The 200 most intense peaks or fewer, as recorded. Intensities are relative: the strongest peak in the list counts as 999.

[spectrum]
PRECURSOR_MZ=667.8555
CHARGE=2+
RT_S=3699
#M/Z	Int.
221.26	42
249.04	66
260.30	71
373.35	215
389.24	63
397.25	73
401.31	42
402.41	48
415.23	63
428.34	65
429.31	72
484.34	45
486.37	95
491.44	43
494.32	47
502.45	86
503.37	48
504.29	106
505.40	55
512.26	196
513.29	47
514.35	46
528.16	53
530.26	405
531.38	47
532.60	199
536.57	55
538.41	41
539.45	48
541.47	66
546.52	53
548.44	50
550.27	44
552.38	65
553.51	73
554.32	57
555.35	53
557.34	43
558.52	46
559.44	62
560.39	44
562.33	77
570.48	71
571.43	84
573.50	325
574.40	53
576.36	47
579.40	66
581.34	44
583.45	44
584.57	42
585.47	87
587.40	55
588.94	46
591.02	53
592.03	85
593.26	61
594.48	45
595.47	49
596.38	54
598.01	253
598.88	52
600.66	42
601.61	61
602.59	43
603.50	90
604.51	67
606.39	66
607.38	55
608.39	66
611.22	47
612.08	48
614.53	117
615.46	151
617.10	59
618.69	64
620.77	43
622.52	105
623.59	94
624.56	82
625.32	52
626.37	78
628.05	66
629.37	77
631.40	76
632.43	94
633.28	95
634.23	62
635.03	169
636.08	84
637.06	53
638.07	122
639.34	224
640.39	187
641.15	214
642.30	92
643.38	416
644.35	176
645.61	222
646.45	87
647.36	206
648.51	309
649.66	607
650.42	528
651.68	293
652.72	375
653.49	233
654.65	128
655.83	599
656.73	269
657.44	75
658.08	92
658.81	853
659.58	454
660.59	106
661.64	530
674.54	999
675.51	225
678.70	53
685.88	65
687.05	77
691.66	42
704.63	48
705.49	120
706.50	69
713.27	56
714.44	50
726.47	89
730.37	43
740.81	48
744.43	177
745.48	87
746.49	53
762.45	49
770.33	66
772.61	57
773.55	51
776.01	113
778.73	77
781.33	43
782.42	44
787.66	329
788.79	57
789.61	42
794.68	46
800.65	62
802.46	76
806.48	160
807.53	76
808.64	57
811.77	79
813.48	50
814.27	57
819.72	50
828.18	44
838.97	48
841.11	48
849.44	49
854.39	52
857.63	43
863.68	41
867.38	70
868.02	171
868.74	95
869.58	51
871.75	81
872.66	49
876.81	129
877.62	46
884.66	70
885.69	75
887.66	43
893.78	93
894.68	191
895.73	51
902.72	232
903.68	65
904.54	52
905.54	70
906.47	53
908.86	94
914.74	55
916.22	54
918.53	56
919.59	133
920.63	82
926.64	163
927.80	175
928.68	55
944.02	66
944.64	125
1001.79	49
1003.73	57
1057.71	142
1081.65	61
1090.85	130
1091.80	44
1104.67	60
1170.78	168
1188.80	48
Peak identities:
260.30: y2 +LK
373.35: y3 +L
486.37: y4 +I
573.50: y5 +S
674.54: y6 +T
787.66: y7 +I
902.72: y8 +D
1003.73: y9 +T
502.45: y9 2+
1090.85: y10 +S
603.50: y11 2+ +D
762.45: b7
849.44: b8 +S
884.66: y8-H2O
415.23: b4-H2O
530.26: b5-H2O
643.38: b6-H2O
744.43: b7-H2O
1170.78: b11-H2O
658.81: precursor-H2O 2+
531.38: b5-H2O isotope
574.40: y5 isotope
644.35: b6-H2O isotope
675.51: y6 isotope
745.48: b7-H2O isotope
788.79: y7 isotope
903.68: y8 isotope
1091.80: y10 isotope
Assignment: EDSTDITSILLK
Reliability: high
Mods: none
Molecular formula: C57H99N13O23
Theoretical neutral mass: 1333.6977 Da
Precursor mass error: -0.9 ppm
Bonds covered: 10 of 11
From protein: E3 ubiquitin-protein ligase HACE1 (Hace1, Q3U0D9)
Residues: 383-394
Organism: Mus musculus
Stretches of unproven order: L11-K12

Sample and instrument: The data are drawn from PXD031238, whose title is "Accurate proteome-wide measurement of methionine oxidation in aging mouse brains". The specimen is from Mus musculus. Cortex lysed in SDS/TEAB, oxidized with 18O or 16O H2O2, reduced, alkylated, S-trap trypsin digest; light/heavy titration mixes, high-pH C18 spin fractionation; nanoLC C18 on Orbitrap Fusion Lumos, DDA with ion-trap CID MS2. Sample conditions: strain: C57BL/6; material: brain cortex. The proteins were cleaved with trypsin. Acquisition details: instrument Orbitrap Fusion Lumos, fragmentation CID. Fragment tolerance: 0.5 m/z.